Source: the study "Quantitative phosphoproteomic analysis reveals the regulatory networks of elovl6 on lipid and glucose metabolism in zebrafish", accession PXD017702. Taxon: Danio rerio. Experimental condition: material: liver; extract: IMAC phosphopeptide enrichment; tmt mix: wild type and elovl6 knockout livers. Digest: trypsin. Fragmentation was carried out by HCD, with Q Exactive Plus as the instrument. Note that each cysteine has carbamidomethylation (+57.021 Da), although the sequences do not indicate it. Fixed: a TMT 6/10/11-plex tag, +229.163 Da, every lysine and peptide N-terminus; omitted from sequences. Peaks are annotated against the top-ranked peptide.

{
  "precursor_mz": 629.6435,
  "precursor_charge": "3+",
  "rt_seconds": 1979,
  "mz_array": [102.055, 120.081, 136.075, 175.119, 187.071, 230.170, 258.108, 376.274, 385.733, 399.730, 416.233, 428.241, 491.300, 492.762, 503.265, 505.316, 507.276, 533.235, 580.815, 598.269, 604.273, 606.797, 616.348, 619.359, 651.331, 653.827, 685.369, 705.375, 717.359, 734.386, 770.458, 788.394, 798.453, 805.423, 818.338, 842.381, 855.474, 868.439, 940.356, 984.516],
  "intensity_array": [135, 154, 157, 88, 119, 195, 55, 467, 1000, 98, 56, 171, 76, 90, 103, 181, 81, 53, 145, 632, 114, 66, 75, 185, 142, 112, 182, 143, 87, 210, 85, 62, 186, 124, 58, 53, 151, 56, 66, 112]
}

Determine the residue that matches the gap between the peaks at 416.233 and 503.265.
The residue mass of serine (S) is 87.032, which matches the gap of 87.032.

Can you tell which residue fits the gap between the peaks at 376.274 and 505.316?
Between the peaks lies a gap of 129.042, matching glutamate (E), for which the residue mass is 129.043.

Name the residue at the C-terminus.
It is lysine (K).

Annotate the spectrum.
y1 +K 376.274; y2 +E 505.316; y3 +N 619.359; y4 +D 734.386; y5 +A 805.423; b2 +GE 416.233; b3 +S 503.265; b4 +L 616.348; y4-NH3 717.359; y5-NH3 788.394; b5-H3PO4 685.369; b6-H3PO4 798.453; b7-H3PO4 855.474; b8-H3PO4 984.516; int GEA 258.108; immonium E 102.055; tag ion 230.170

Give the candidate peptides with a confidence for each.
GESLS(ph)LGEADNEK
Posterior probability: 99%

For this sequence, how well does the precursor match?
By calculation the m/z is 629.6431, which means an error of +0.6 ppm.